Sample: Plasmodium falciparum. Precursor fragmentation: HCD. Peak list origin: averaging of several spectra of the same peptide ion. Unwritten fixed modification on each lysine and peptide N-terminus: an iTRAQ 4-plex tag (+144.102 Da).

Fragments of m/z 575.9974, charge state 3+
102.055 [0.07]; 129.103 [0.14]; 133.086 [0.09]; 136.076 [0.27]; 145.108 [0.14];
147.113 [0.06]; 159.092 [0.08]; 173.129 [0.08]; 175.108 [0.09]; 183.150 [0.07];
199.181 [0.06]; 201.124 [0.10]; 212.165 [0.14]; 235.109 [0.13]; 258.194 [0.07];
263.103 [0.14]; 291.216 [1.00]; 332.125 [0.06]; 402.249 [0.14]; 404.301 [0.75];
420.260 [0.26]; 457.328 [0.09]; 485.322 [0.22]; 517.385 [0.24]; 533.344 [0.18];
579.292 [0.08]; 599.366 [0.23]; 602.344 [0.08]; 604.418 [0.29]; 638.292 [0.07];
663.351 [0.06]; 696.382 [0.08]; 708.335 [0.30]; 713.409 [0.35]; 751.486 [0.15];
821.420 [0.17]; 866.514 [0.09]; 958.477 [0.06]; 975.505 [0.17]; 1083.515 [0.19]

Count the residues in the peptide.
It contains 12 residues.

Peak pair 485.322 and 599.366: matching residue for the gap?
The peaks are 114.044 apart, matching asparagine (N) with residue mass 114.043.

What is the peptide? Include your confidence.
1. INLNNFDFSLLK: secure

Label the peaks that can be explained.
m/z 291.216: y1
m/z 404.301: y2
m/z 713.409: b5
m/z 604.418: y4
m/z 517.385: y3
m/z 599.366: b4
m/z 485.322: b3
m/z 975.505: b7
m/z 751.486: y5
m/z 263.103: FD internal
m/z 145.108: tag ion
m/z 235.109: FS internal
m/z 201.124: SL internal
m/z 457.328: a3
m/z 866.514: y6
m/z 696.382: b5-17
m/z 173.129: SL-28 internal
m/z 258.194: b1
m/z 958.477: b7-17

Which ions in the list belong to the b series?
b1, b3, b4, b5 and b7.

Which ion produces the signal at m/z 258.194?
Peak at m/z 258.194, assigned b1: the first residue (I), charge 1+.

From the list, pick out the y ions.
y1, y2, y3, y4, y5 and y6.